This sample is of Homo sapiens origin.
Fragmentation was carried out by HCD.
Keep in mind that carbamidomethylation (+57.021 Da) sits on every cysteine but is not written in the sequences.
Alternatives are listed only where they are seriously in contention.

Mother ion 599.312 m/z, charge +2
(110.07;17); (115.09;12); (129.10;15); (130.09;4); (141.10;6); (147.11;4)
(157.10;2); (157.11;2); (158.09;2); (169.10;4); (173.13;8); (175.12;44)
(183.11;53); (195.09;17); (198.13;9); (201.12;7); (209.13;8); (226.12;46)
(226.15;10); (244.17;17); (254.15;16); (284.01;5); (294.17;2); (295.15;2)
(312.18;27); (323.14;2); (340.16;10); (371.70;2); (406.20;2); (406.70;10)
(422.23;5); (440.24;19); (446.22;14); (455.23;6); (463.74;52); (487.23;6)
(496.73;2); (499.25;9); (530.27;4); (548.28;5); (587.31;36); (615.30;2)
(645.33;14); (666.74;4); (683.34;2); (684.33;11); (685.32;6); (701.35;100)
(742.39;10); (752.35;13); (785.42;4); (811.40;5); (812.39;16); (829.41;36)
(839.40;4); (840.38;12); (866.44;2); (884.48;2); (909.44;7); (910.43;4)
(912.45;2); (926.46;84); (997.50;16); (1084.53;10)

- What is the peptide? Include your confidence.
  {"ISAPQNFQHR": 0.99}

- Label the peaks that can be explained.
  110.07 = imm H; 141.10 = internal AP-CO; 157.11 = y1-H2O; 158.09 = y1-NH3; 169.10 = internal AP; 173.13 = a2; 175.12 = y1; 183.11 = b2-H2O; 198.13 = internal PQ-CO; 201.12 = b2; 226.12 = internal PQ; 244.17 = a3; 254.15 = b3-H2O; 294.17 = y2-H2O; 312.18 = y2; 340.16 = internal PQN; 406.70 = y6-NH3²⁺; 422.23 = y3-H2O; 440.24 = y3; 455.23 = y7-NH3²⁺; 463.74 = y7²⁺; 487.23 = internal PQNF; 499.25 = y8²⁺; 587.31 = y4; 684.33 = y5-NH3; 701.35 = y5; 752.35 = internal PQNFQH; 812.39 = y6-NH3; 829.41 = y6; 909.44 = y7-NH3; 926.46 = y7; 997.50 = y8; 1084.53 = y9

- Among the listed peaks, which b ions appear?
  b2.

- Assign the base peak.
  Peak m/z 701.35 -> y5: the last 5 residues (NFQHR), charge 1+.

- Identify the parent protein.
  Serine/threonine-protein kinase PAK 6 (PAK6, Q9NQU5), residues 12 to 21.

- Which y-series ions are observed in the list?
  y1, y2, y3, y4, y5, y6, y7, y8 and y9.